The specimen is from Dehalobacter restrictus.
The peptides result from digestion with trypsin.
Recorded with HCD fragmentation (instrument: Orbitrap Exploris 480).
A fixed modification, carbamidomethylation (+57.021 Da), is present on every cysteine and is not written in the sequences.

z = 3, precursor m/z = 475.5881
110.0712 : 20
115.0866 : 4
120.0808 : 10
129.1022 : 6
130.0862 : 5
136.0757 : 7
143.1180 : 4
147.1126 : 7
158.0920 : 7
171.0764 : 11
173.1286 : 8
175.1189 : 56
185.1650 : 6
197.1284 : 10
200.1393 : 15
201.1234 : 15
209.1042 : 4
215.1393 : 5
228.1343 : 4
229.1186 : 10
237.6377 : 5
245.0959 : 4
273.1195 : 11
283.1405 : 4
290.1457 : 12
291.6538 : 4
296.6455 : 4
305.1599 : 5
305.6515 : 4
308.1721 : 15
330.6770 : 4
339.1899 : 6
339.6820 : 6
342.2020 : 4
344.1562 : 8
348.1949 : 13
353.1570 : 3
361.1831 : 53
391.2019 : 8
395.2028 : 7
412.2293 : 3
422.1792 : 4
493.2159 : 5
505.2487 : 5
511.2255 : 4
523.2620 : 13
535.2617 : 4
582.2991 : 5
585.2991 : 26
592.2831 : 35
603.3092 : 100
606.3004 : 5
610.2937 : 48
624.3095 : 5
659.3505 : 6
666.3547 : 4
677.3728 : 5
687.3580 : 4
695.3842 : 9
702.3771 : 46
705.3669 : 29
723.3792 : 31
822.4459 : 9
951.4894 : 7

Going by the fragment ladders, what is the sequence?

The uncharged mass of the precursor at m/z 475.5881 (3+) is 1423.742 Da.

y fragments, read from the C-terminus, starting with one water and one proton (19.018):
y1 175.1189: +156.1011 = R
y2 290.1457: +115.0268 = D
y3 361.1831: +71.0374 = A
y5 603.3092: +242.1261 = a gap that could be E + L/I, or K + N
y6 702.3771: +99.0679 = V
From: last y ion; to: whole peptide (MH+); difference: 722.37 = a stretch of undetermined residues

Here is the b series, read from the N-terminus and starting from a proton (1.007):
b? 308.1721: +307.1648 = a stretch of undetermined residues
b? 395.2028: +87.0307 = S
b? 523.2620: +128.0592 = Q
b? 610.2937: +87.0317 = S
b? 723.3792: +113.0855 = L/I
b? 822.4459: +99.0667 = V
b? 951.4894: +129.0435 = E

b 951.4894 plus y 361.1831 differs from the neutral mass plus two protons by 113.08 = L/I

Combined: <307.1648>SQSLVELADR. These steps give only the mass of each gap. Mass does not tell L from I, so L stands for either.

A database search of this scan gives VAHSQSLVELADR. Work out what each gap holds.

307.1648 = VAH (calculated 307.164)
Whole peptide: calculated 1423.742 Da, measured 1423.742.

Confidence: confident
Peak annotations:
110.07	immonium H
143.12	a2
158.09	y1-17
173.13	int(SL-28)
175.12	y1
201.12	int(SL)
209.10	int(AH)
229.12	int(VE)
237.64	y4(2+)
273.12	y2-17
290.15	y2
296.65	b6-18(2+)
305.65	b6(2+)
308.17	b3
342.20	int(LVE)
344.16	y3-17
353.16	int(HSQ)
361.18	y3
395.20	b4
505.25	b5-18
523.26	b5
582.30	a6
585.30	y5-18
592.28	b6-18
603.31	y5
610.29	b6
695.38	a7
702.38	y6
705.37	b7-18
723.38	b7
822.45	b8
951.49	b9